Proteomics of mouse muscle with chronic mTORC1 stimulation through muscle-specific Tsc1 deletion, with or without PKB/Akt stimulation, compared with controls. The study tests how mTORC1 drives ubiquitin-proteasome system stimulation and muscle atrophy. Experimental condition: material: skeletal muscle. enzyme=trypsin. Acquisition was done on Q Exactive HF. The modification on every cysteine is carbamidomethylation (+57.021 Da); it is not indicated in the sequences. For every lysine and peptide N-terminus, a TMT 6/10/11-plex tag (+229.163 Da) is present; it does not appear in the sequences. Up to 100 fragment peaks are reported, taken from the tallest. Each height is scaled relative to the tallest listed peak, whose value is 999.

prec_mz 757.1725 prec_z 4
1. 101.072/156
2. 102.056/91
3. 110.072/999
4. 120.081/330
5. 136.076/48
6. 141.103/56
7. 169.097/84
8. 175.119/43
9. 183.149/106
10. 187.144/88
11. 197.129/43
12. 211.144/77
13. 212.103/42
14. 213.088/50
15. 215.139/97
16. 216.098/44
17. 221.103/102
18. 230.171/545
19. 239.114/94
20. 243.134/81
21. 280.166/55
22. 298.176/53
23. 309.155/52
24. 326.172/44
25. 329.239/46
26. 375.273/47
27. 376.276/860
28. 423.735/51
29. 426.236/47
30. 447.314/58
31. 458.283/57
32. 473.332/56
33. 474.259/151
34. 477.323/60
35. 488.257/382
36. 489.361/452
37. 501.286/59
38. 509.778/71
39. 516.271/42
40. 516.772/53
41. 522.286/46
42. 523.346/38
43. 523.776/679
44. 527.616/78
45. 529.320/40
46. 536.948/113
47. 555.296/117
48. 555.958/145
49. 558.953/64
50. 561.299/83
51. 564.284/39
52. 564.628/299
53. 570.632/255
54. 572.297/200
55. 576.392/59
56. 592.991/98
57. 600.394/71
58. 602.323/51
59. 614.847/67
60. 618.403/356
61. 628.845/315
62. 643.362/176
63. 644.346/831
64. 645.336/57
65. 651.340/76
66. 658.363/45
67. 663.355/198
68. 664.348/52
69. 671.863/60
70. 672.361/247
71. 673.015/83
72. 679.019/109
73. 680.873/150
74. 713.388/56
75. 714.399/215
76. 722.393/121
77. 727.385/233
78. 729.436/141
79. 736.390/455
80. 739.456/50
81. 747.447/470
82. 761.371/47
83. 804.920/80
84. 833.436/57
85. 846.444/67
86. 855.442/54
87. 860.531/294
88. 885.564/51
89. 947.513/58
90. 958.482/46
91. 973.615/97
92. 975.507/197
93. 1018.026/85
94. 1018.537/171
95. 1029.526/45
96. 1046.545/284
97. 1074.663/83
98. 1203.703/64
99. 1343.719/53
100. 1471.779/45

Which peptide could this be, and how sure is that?
RSQSASEAPLSQHTLETLLEEIK
Probability: 99%

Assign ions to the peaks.
y1 376.276 | y2 489.361 | y3 618.403 | y4 747.447 | y5 860.531 | y6 973.615 | y7 1074.663 | y8 1203.703 | b6^2 423.735 | b7 975.507 | b7^2 488.257 | b8 1046.545 | b8^2 523.776 | b9^2 572.297 | b10^2 628.845 | b11 1343.719 | b11^2 672.361 | b12 1471.779 | b12^2 736.390 | b13^2 804.920 | b13^3 536.948 | b14^2 855.442 | b14^3 570.632 | b16^3 651.340 | b21^3 846.444 | y3-H2O 600.394 | y4-H2O 729.436 | y7-NH3^2 529.320 | b7-NH3 958.482 | b8-NH3 1029.526 | b11-H2O^2 663.355 | b12-H2O^2 727.385 | b17-H2O^2 1018.026 | a7 947.513 | internal AP-CO 141.103 | internal AP 169.097 | internal PL-CO 183.149 | internal TL-CO 187.144 | internal TL-H2O 197.129 | internal PL 211.144 | internal TL 215.139 | internal SQ 216.098 | internal HT-H2O 221.103 | internal HT 239.114 | internal LE 243.134 | internal PLS-H2O 280.166 | internal PLS 298.176 | internal PLSQ 426.236 | Q immonium 101.072 | E immonium 102.056 | H immonium 110.072 | tag ion 230.171

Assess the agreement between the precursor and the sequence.
Error in ppm: +3.7 (calculated m/z 757.1697).

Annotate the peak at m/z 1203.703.
m/z 1203.703 is assigned as y8, that is, the last 8 residues (ETLLEEIK), charge 1+.